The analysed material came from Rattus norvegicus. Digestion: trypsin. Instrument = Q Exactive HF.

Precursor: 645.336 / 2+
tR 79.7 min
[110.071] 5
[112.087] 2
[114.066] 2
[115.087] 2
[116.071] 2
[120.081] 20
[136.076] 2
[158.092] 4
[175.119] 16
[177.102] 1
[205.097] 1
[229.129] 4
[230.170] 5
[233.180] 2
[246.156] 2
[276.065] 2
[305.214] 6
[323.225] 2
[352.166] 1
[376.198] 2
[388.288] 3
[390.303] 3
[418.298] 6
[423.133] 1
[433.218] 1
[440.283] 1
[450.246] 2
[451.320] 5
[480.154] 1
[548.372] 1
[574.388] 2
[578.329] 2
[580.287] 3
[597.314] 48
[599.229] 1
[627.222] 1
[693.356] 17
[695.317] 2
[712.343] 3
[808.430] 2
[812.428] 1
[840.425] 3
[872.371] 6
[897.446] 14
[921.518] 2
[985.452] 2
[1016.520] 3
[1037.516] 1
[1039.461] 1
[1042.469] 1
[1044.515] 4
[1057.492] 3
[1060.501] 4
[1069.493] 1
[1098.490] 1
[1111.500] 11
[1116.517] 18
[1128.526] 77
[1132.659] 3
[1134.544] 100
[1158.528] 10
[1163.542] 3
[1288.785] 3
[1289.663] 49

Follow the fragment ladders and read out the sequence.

The neutral mass calculated from the precursor m/z 645.336 and charge 2+ is 1288.657 Da.

Here is the y series, read from the C-terminus and starting from water plus a proton (19.018):
y1 175.119: +156.101 = R
y2 246.156: +71.037 = A
y4 450.246: +204.090 = possibly F + G
y5 597.314: +147.068 = F
y6 712.343: +115.029 = D
y7 872.371: +160.028 = C(+57.02)
From the last y ion up to MH+: 417.29 = L/I with the terminal +304.21

From the N-terminus, the b series, with one proton (1.007) as its origin:
b1 418.298: +417.291 = L/I with the terminal +304.21
b2 578.329: +160.031 = C(+57.02)
b3 693.356: +115.027 = D
b4 840.425: +147.069 = F
b5 897.446: +57.021 = G
b6 1044.515: +147.069 = F
From the final b ion to the whole peptide (MH+ minus water): 227.14 = possibly A + R, or L/I + N, or Q + V

Calculated mass 1288.656 Da; matched peptide (+304.21)-LC(+57.02)DFGFAR. Telling L from I takes more than these masses.

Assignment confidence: 85%
Close rivals: (+304.21)-IC(+57.02)DFGFAR (15%)
Labelled peaks (best match): 112.087 [immonium R-17], 120.081 [immonium F], 158.092 [y1-17], 175.119 [y1], 229.129 [y2-17], 246.156 [y2], 305.214 [intact tag], 352.166 [int. FGF], 376.198 [y3-17], 390.303 [a1], 418.298 [b1], 423.133 [int. C(+57.02)DF], 433.218 [y4-17], 450.246 [y4], 480.154 [int. C(+57.02)DFG], 578.329 [b2], 580.287 [y5-17], 597.314 [y5], 693.356 [b3], 695.317 [y6-17], 712.343 [y6], 812.428 [a4], 840.425 [b4], 872.371 [y7], 897.446 [b5], 1016.520 [a6], 1044.515 [b6], 1289.663 [p]